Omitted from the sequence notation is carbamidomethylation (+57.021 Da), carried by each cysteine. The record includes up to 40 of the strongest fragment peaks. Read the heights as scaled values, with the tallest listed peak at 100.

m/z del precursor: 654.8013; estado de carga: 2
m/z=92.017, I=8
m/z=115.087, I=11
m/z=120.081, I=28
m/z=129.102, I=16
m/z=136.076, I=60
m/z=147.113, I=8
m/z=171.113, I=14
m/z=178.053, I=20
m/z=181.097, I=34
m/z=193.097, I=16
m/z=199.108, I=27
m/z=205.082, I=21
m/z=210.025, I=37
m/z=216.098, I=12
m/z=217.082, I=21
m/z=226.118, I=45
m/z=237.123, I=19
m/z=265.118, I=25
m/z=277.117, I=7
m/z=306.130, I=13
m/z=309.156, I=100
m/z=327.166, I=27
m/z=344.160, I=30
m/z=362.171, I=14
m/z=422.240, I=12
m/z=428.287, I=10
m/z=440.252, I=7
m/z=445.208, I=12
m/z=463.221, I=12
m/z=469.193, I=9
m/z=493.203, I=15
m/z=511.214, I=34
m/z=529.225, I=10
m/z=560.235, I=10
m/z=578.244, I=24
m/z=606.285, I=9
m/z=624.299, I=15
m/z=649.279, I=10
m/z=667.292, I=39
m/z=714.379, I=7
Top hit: DSPQTIPTYTDA [90%]
Modified residues: none | Elemental formula: C56H85N13O23 | Calculated monoisotopic mass: 1307.5881 Da | Share of listed intensity explained: 50% | Cleavages seen: 5 of 11 | Neutral mass: 1307.588 Da | Termini: one end was not made by the enzyme | Order not shown by the fragments: D1-T5, P7-T8, D11-A12
Assigned peaks:
mz,ion
309.156,internal PQT-H2O
136.076,imm(Y)
667.292,y6
511.214,b5-H2O
344.160,internal PTY-H2O
327.166,internal PQT
578.244,internal PTYTD
205.082,y2
624.299,b6-H2O
362.171,internal PTY
306.130,y3
463.221,internal PTYT
529.225,b5
649.279,y6-H2O
469.193,y4
440.252,internal PQTI

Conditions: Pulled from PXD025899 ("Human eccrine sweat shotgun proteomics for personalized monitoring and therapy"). The sample analysed here came from Homo sapiens. Sample conditions: material: eccrine sweat; clinical group: healthy. The sample was digested using trypsin. Measured on Q Exactive Plus. Processing: isotope clusters collapsed and converted to charge 1; other peaks left as measured.